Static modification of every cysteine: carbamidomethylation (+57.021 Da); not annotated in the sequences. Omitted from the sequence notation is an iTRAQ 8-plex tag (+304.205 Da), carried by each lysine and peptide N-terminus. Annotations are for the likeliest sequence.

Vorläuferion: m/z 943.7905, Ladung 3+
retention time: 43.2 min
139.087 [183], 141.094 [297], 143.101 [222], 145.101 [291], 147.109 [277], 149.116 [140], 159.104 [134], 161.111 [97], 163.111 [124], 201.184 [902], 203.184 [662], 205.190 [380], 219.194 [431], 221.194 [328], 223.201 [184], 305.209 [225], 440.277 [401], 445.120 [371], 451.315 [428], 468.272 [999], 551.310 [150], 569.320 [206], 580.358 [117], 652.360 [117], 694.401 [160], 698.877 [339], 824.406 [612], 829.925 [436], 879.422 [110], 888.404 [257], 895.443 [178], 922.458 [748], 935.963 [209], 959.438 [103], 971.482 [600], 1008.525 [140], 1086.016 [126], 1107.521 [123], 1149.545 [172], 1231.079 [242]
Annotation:
- 468.272: b1
- 922.458: prec-CH4SO+++
- 824.406: b5-CH4SO
- 971.482: y13++
- 829.925: y10++
- 451.315: y1
- 440.277: a1
- 698.877: y8++
- 888.404: b5
- 305.209: whole tag
- 935.963: y12++
- 569.320: b2
- 895.443: b6-CH4SO
- 694.401: y3
- 551.310: b2-H2O
- 1008.525: y5-NH3
- 1107.521: b8-CH4SO
- 580.358: y2
- 652.360: b3-CH4SO
- 959.438: b6
Suggested sequence: YTM[Oxidation]GDAPDFDRSQW[Dioxidation]LNEK, probability 85%; or another sequence or form, probability 15%
Elemental formula: C109[13C]14H185N31[15N]2O41S; Theoretical neutral mass: 2828.3537 Da; Bond coverage: 9 of 17; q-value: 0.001; Observed mass: 2828.350 Da

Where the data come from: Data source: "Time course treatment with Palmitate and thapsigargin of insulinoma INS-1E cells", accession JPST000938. Taxonomy: Rattus rattus. Experimental condition: material: INS-1E insulinoma cells; strain: INS-1E. enzyme=trypsin. Acquired on LTQ Orbitrap Velos with HCD.